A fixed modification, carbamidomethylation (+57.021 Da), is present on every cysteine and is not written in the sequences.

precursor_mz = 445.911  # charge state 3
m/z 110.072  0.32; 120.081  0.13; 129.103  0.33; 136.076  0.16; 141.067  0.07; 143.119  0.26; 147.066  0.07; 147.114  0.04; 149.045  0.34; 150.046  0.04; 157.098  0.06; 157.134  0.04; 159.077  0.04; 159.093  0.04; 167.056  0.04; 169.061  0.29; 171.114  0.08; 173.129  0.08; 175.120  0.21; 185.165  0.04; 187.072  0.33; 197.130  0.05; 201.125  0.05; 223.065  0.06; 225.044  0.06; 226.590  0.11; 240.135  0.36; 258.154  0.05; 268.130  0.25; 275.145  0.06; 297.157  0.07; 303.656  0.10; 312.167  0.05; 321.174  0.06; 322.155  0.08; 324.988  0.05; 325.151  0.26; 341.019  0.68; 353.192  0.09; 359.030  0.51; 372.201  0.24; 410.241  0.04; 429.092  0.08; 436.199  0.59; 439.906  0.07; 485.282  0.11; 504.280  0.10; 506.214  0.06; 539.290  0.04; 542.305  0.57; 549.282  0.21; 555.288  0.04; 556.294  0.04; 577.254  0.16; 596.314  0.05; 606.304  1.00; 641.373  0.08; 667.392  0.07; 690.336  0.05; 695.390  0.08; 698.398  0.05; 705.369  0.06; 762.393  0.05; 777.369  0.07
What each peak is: 175.120 [y1 +R] | 504.280 [y4 +TLD] | 321.174 [y5^2 +H] | 171.114 [b2 +GI] | 539.290 [b5 +RPD] | 596.314 [b6 +G] | 695.390 [b7 +V] | 312.167 [y5-H2O^2] | 143.119 [a2] | 667.392 [a7] | 439.906 [p-H2O^3] | 110.072 [imm(H)]
Possible sequences: {"GIRPDGVHTLDR": "high"}
Formula: C56H94N20O18
Calculated monoisotopic mass: 1334.7055 Da
Bond coverage: 6 of 11
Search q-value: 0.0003
Order not fixed by the main ion series: G1-I2, R3-D5, T9-D11
Probably mixed in: EGVGLNM[Oxidation]R, charge 2, m/z 446.22; its peaks: 187.072 [b2] | 322.155 [y2] | 436.199 [y3] | 549.282 [y4] | 606.304 [y5] | 762.393 [y7]

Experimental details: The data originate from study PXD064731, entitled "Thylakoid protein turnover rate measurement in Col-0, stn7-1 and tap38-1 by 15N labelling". Taxon: Arabidopsis thaliana. Experimental condition: strain: Col-0; genotype: wild type; treatment: 15N metabolic labelling. The peptides come from proteins digested with trypsin. Spectra from Orbitrap Exploris 240, fragmentation method HCD.